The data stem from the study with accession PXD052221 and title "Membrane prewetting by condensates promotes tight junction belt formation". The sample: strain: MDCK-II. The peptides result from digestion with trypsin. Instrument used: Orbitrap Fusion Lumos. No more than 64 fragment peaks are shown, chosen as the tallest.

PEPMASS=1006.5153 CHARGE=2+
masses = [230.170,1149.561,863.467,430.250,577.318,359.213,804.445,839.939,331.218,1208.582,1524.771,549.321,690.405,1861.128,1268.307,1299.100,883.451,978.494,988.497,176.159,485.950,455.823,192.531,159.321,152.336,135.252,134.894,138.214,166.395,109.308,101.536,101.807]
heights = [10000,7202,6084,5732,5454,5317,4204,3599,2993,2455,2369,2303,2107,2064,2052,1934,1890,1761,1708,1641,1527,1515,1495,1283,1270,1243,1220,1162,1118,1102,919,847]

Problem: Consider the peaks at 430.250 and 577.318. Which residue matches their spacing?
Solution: Difference 147.068, in line with phenylalanine (F) (residue mass 147.068).

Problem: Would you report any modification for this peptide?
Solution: Yes. What should be reported: a TMT 6/10/11-plex tag on the N-terminus and a TMT 6/10/11-plex tag on K9.

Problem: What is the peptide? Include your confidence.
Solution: [TMT6plex]-EAFLNTEDK[TMT6plex]GDSLD (very high)

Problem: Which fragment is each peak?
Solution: 230.170 tag ion, 331.218 a1, 359.213 b1, 430.250 b2, 549.321 a3, 577.318 b3, 690.405 b4, 804.445 b5, 839.939 b11(2+), 863.467 y6, 883.451 b12(2+), 978.494 y7, 1149.561 b8, 1208.582 y9

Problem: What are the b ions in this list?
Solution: b1, b2, b3, b4, b5, b8, b11 and b12.

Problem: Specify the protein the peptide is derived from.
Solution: Spectrin alpha chain, non-erythrocytic 1 (SPTAN1, A0A8I3Q1F4), residues 1465 to 1478 (not unique: other genes encoding it, 8).